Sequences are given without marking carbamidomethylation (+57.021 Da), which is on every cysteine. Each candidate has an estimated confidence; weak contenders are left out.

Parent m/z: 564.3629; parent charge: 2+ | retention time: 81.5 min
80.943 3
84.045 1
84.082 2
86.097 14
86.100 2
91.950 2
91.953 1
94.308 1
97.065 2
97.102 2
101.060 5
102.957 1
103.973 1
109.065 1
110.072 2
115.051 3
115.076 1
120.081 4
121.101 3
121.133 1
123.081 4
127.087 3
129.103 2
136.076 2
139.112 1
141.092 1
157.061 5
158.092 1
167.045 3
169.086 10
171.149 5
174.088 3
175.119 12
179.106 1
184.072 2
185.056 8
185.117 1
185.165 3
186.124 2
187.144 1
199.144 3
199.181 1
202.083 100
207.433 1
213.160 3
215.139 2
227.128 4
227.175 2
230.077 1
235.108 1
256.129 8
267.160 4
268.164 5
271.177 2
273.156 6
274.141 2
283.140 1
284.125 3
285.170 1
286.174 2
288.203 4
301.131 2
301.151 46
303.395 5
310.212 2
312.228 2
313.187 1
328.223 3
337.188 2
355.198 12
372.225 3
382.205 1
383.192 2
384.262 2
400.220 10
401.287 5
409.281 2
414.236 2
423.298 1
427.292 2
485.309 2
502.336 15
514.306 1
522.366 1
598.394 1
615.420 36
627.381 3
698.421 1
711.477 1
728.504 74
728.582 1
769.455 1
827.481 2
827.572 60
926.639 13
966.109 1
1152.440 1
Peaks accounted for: 175.119 = y1, 288.203 = y2, 401.287 = y3, 502.336 = y4, 615.420 = y5, 728.504 = y6, 827.572 = y7, 926.639 = y8, 202.083 = b2, 301.151 = b3, 400.220 = b4, 158.092 = y1-NH3, 271.177 = y2-NH3, 384.262 = y3-NH3, 485.309 = y4-NH3, 598.394 = y5-NH3, 711.477 = y6-NH3, 184.072 = b2-H2O, 185.056 = b2-NH3, 283.140 = b3-H2O, 284.125 = b3-NH3, 382.205 = b4-H2O, 383.192 = b4-NH3, 174.088 = a2, 273.156 = a3, 372.225 = a4, 171.149 = internal VV-CO, 185.165 = internal VI-CO, 187.144 = internal IT-CO, 199.144 = internal VV, 199.181 = internal II-CO, 213.160 = internal VI, 215.139 = internal IT, 227.175 = internal II, 310.212 = internal IIT-H2O, 312.228 = internal VVI, 313.187 = internal NVV, 328.223 = internal IIT, 427.292 = internal VIIT, 86.097 = L/I immonium
Proposed sequence: SNVVIITILR 99%
Mods: none
Molecular formula: C51H94N14O14
Calculated monoisotopic mass: 1126.7074 Da
Mass error: +3.4 ppm
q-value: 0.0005
Protein: Uracil phosphoribosyltransferase (upp, Q6LZE9)

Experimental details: The sample under study is from Methanococcus maripaludis. Cell pellets lysed in urea/thiourea, reduced with DTT, alkylated with iodoacetamide, trypsin digested, ZipTip C18 desalted; nanoLC on Acclaim PepMap C18 with label-free DDA on a Q Exactive HF via NanoMate. Conditions of this sample: strain: JJ (DSM 2067); genome: CP026606; material: cells; medium: McSe medium. The proteins were cleaved with trypsin. Method used for fragmentation: HCD.